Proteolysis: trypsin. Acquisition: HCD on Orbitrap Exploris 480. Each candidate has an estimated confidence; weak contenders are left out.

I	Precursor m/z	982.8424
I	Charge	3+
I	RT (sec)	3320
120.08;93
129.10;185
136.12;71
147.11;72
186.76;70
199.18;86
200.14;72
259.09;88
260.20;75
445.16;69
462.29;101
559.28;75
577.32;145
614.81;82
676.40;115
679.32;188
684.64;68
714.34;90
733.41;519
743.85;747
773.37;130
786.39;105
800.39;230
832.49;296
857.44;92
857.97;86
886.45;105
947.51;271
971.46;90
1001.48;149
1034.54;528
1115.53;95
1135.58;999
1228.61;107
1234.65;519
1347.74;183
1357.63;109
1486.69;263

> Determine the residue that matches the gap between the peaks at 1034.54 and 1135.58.
The residue mass of threonine (T) is 101.05, which matches the gap of 101.04.

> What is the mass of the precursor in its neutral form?
(m/z − 1.00728) × 3 = 2945.505 Da.

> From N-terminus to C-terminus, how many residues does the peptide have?
27 residues long.

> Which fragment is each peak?
- 147.11: y1 +K
- 260.20: y2 +L
- 462.29: y4 +TT
- 577.32: y5 +D
- 733.41: y7 +GV
- 947.51: y9 +DV
- 1034.54: y10 +S
- 1135.58: y11 +T
- 1234.65: y12 +V
- 1347.74: y13 +L
- 559.28: b5
- 773.37: b7 +DV
- 886.45: b8 +L
- 1001.48: b9 +D
- 1115.53: b10 +N
- 1228.61: b11 +L
- 614.81: b11 2+
- 679.32: b12 2+ +E
- 1486.69: b13 +E
- 743.85: b13 2+
- 800.39: b14 2+ +I
- 129.10: y1-H2O
- 259.09: int(EE)

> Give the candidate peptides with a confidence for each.
1) TKVDDDVLDNLEEILVTSDVGVDTTLK | 99%

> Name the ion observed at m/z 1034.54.
m/z 1034.54 = y10; the last 10 residues (SDVGVDTTLK), charge 1+.